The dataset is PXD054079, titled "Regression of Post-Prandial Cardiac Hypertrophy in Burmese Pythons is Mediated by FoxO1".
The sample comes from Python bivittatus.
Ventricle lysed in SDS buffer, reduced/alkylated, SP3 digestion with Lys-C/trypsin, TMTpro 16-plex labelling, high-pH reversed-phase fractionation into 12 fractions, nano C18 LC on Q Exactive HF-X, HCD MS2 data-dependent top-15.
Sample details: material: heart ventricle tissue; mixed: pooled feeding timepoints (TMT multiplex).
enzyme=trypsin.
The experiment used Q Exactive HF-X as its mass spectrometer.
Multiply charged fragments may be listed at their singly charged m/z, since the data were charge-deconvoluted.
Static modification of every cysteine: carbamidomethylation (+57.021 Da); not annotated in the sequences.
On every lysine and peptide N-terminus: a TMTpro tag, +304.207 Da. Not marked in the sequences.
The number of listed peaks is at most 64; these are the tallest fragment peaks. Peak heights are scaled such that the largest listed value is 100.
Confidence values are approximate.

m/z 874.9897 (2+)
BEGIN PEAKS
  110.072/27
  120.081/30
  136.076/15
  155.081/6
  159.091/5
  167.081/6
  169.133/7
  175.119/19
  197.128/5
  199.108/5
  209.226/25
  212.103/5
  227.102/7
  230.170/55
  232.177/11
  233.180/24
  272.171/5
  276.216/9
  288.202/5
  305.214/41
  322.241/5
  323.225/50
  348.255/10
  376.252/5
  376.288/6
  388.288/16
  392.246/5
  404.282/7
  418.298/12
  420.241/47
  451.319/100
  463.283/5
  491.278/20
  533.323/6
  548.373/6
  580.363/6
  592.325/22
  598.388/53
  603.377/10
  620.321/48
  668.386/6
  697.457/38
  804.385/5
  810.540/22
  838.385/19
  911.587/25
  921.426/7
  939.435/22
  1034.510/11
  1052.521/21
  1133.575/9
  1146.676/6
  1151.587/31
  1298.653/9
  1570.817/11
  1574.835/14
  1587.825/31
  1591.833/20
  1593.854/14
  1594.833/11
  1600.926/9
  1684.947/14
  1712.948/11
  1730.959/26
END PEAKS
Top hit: DAEW(diox)TIVFK
Match confidence: very likely, 90%
PTMs: dioxidation on W4; Chemical formula: C69[13C]14H127N13[15N]4O23; Calculated monoisotopic mass: 1747.9642 Da; Precursor mass error: +0.4 ppm; Explained intensity: 52%; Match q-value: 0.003; From protein: Armadillo repeat protein deleted in velo-cardio-facial syndrome isoform X1 (ARVCF, A0A9F5MR08); Protein positions: 541-549; Taxon: Python bivittatus; Measured neutral mass: 1747.965 Da; Residues the ladder does not order: none
Peak labels: 120.081 is immonium F, 159.091 is immonium W, 305.214 is intact tag, 392.246 is a1, 420.241 is b1, 451.319 is y1, 463.283 is a2, 491.278 is b2, 592.325 is a3, 598.388 is y2, 620.321 is b3, 697.457 is y3, 810.540 is y4, 838.385 is b4, 911.587 is y5, 921.426 is b5-H2O, 939.435 is b5, 1034.510 is b6-H2O, 1052.521 is b6, 1133.575 is b7-H2O, 1151.587 is b7, 1298.653 is b8